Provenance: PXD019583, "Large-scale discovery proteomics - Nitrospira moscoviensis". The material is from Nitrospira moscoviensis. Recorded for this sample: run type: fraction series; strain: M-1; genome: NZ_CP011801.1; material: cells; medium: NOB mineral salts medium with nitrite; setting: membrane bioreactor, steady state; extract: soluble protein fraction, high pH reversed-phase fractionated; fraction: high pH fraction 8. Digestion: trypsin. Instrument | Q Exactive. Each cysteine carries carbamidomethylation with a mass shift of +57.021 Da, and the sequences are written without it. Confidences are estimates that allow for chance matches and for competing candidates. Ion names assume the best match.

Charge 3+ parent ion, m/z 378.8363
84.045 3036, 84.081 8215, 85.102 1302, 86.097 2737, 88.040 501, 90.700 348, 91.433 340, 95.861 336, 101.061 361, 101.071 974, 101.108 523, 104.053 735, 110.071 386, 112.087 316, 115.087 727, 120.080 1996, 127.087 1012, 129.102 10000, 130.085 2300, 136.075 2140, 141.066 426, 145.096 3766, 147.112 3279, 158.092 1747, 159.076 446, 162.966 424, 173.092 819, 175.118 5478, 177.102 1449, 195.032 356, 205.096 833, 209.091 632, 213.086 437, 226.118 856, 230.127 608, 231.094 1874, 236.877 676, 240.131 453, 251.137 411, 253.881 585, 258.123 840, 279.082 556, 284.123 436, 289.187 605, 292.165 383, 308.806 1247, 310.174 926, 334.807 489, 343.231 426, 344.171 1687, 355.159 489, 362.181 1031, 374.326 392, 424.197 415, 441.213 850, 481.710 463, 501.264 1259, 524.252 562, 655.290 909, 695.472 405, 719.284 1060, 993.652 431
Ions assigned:
- y1 +K, 147.11
- y2 +Y, 310.17
- y3 +M, 441.21
- y5 +MM[Oxidation], 719.28
- y6++ +K, 424.20
- y7++ +D, 481.71
- b2 +TA, 173.09
- y1-H2O, 129.10
- y1-NH3, 130.09
- y2-H2O, 292.17
- y4-CH4SO, 524.25
- y5-CH4SO, 655.29
- a2, 145.10
- Imm-K-NH3, 84.08
- Imm-D, 88.04
- Imm-K, 101.11
- Imm-M, 104.05
- Imm-Y, 136.08
Matches:
* TADKMM[Oxidation]MYK | about even, 50%
* TADKM[Oxidation]MMYK | about even, 45%
Localization is not certain.
Protein: Glutamine synthetase (glnA, A0A0K2G9R8); Position in protein: 230-238; Species: Nitrospira moscoviensis